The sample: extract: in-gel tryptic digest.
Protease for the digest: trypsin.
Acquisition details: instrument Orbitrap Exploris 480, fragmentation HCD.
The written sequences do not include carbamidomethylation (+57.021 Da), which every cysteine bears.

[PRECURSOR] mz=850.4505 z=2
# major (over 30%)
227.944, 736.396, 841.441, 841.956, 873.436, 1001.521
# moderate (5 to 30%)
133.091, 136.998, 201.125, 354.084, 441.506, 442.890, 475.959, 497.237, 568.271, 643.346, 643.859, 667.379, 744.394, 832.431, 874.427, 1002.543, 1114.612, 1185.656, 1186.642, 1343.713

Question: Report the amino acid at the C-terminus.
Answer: R, that is, arginine.

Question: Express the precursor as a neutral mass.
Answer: Computed: 1698.886 Da. Method: (m/z − 1.00728) × 2.

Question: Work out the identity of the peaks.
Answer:
643.346  y5
744.394  y6 +T
873.436  y7 +E
1114.612  y9 +IK
1185.656  y10 +A
643.859  y11 2+ +T
1343.713  y12 +G
736.396  y14 2+ +GA
497.237  b6-H2O
568.271  b7-H2O
201.125  a2
841.441  parent-H2O 2+

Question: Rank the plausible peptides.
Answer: {"EVGAGTAIKETPEIER": "99%"}

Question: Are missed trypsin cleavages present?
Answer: The number of missed sites is 1: after K9.

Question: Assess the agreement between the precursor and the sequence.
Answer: The error is +4.5 ppm, given a calculated m/z of 850.4467.

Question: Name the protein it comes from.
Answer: Nebulette isoform X2 (Nebl, A0AAX6REK6, Heterocephalus glaber), residues 599 to 614 (shared; other genes: 1).